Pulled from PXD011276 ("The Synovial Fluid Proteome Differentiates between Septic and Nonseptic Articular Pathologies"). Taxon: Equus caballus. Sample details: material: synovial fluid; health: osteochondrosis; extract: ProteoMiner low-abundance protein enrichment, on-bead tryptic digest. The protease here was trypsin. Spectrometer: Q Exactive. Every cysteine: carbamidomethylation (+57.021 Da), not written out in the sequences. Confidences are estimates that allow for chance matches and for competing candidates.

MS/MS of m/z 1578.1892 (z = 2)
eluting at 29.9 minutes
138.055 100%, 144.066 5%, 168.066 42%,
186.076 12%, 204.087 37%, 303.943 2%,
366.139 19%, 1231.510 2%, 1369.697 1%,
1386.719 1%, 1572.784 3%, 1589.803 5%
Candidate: unidentified